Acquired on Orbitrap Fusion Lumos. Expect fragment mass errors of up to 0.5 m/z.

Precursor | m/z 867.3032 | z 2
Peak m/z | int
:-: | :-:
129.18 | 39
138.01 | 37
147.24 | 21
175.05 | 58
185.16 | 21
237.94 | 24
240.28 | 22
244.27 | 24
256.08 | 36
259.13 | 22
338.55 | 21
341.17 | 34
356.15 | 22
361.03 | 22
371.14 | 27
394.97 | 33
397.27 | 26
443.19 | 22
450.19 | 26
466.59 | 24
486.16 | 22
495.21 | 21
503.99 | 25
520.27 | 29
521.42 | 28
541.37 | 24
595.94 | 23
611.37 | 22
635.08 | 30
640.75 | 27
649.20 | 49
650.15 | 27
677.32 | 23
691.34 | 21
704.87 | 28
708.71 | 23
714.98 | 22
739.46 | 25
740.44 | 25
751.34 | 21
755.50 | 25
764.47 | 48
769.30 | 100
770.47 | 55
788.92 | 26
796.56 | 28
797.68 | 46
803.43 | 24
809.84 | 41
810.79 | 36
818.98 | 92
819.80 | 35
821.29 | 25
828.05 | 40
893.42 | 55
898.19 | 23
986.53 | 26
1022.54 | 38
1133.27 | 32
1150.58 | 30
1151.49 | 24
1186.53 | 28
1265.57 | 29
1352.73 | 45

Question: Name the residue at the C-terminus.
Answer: Arginine, symbol R.

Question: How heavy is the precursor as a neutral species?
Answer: 1732.592 Da, where the mass equals 2 times (m/z − 1.00728).

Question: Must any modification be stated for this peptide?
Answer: Reportable modification: yes; phosphorylation on S1.

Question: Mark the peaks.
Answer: 175.05 y1 +R, 520.27 y4 +ESE, 649.20 y5 +E, 764.47 y6 +D, 893.42 y7 +E, 1022.54 y8 +E, 1150.58 y9 +Q, 1265.57 y10 +D, 1352.73 y11 +S, 185.16 b2-H3PO4, 371.14 b4-H3PO4, 486.16 b5-H3PO4, 650.15 y5 isotope, 1151.49 y9 isotope

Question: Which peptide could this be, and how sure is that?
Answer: S(ph)DVSDQEEDEESER
Confidence: 90%
Other possibilities: SDVS(ph)DQEEDEESER (prob. 10%)

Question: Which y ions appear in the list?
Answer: y1, y4, y5, y6, y7, y8, y9, y10 and y11.

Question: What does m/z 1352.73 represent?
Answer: At m/z 1352.73: y11, corresponding to the last 11 residues (SDQEEDEESER), charge 1+.

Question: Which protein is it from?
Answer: Pericentriolar material 1 protein (Pcm1, Q9R0L6), residues 1766 to 1779.